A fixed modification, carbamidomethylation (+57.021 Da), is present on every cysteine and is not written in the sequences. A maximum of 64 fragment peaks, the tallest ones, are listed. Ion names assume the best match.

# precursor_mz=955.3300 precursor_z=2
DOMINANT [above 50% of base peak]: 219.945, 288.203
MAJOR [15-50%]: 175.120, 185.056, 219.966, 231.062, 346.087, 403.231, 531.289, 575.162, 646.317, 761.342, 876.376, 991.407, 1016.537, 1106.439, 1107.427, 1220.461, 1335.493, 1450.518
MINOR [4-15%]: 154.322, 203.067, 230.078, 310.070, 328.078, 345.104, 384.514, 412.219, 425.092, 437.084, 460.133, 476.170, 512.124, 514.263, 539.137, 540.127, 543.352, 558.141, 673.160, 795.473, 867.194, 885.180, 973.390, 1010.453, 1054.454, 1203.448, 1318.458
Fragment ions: y1 = 175.120, y2 = 288.203, y3 = 403.231, y4 = 531.289, y5 = 646.317, y6 = 761.342, y7 = 876.376, y8 = 991.407, y9 = 1106.439, y10 = 1220.461, y11 = 1335.493, y12 = 1450.518, b2 = 231.062, b3 = 346.087, b4 = 460.133, b5 = 575.162, y4-NH3 = 514.263, y8-H2O = 973.390, y10-NH3 = 1203.448, y11-NH3 = 1318.458, b3-H2O = 328.078, b5-NH3 = 558.141, b6-NH3 = 673.160, a2 = 203.067, internal DN = 230.078, internal DDN = 345.104
Hits:
#1 DDDNDDNDDDDDQDIR (0.99)
Modifications: none | Formula: C69H100N22O42 | Mass error: +4.7 ppm | Bonds covered: 14 of 15 | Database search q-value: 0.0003 | Source protein: Fat-body protein 1 (Fbp1, Q04691) | Protein positions: 359-374 | Species: Drosophila melanogaster | Neutral mass: 1908.645 Da

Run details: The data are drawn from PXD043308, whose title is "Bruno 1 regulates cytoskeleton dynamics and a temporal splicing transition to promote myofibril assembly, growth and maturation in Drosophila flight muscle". Material from Drosophila melanogaster was analysed. Sample details: material: flight muscle. Digestion: trypsin. MS instrument: Q Exactive HF | fragmentation: HCD.